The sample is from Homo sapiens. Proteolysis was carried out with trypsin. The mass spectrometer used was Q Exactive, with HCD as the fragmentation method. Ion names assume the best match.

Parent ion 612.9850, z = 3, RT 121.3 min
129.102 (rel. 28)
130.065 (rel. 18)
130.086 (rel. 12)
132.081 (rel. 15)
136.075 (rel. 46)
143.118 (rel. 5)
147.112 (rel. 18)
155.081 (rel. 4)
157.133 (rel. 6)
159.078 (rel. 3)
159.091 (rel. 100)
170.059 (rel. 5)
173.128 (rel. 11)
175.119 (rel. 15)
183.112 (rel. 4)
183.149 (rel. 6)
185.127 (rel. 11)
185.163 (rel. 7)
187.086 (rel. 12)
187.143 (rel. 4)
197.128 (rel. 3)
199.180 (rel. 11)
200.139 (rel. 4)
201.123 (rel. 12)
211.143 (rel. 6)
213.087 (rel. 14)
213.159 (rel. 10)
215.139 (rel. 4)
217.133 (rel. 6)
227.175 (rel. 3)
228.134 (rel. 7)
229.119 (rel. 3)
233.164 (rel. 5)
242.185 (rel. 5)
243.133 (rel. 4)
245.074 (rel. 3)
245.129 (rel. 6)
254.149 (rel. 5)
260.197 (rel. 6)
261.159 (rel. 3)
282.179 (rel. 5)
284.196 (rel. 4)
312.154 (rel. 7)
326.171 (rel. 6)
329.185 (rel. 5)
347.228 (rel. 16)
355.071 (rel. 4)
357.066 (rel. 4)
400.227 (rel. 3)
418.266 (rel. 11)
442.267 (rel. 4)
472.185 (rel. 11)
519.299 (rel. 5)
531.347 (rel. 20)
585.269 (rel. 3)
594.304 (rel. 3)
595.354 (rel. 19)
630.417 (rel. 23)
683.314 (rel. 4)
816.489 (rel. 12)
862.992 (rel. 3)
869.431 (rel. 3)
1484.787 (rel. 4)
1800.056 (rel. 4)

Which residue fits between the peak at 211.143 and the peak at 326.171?
The observed gap, 115.028, agrees with the residue mass of aspartate (D), 115.027.

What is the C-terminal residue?
Lysine, i.e. K.

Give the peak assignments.
y1 +K = 147.112 | y2 +L = 260.197 | y3 +S = 347.228 | y4 +A = 418.266 | y5 +L = 531.347 | y6 +V = 630.417 | y7 +W = 816.489 | b2 +LP = 211.143 | b3 +D = 326.171 | b5 +VC(cam) = 585.269 | y1-H2O = 129.102 | y1-NH3 = 130.086 | y2-H2O = 242.185 | y4-NH3(2+) = 201.123 | a2 = 183.149 | LA-CO internal = 157.133 | AS internal = 159.078 | LA internal = 185.127 | VL-CO internal = 185.163 | PD internal = 213.087 | VL internal = 213.159 | VLA internal = 284.196 | PDV internal = 312.154 | PDVC(cam) internal = 472.185 | Y immonium = 136.075 | W immonium = 159.091

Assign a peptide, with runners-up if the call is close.
LPDVC(cam)YSWWVLASLK (confident)